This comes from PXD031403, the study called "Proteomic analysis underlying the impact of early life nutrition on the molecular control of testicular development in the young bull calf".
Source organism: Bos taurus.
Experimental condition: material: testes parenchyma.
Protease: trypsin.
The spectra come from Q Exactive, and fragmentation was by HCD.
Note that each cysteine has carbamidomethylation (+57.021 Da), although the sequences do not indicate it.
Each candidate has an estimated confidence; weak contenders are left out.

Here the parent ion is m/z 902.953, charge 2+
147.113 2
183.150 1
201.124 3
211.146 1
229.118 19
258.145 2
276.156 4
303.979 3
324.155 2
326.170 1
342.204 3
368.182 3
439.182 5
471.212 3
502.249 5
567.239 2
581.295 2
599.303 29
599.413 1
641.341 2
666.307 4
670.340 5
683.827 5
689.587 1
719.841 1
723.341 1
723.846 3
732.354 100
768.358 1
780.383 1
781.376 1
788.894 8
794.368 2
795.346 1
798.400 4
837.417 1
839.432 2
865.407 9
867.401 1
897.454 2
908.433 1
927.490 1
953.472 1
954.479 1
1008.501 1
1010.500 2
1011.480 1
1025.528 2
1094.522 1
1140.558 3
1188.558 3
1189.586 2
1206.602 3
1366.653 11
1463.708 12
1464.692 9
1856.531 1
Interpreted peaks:
m/z 147.113: y1
m/z 276.156: y2
m/z 502.249: y4
m/z 599.303: y5
m/z 670.340: y6
m/z 798.400: y7
m/z 1025.528: y9
m/z 1140.558: y10
m/z 1366.653: y12
m/z 683.827: y12 2+
m/z 1463.708: y13
m/z 732.354: y13 2+
m/z 788.894: y14 2+
m/z 229.118: b2
m/z 342.204: b3
m/z 780.383: b7
m/z 908.433: b8
m/z 1206.602: b11
m/z 258.145: y2-H2O
m/z 581.295: y5-H2O
m/z 781.376: y7-NH3
m/z 1008.501: y9-NH3
m/z 723.341: y13-H2O 2+
m/z 723.846: y13-NH3 2+
m/z 1189.586: b11-NH3
m/z 201.124: a2
m/z 183.150: internal-LP-CO
m/z 211.146: internal-LP
m/z 324.155: internal-PPE
m/z 439.182: internal-PPED
m/z 567.239: internal-PPEDQ
m/z 666.307: internal-PPEDQV
Proposed sequence: VELPPEDQVQAPPEEK [firm]
Calculated monoisotopic mass: 1803.8891 Da; Matched intensity: 82%; Protein's organism: Bos taurus; Precursor neutral mass: 1803.891 Da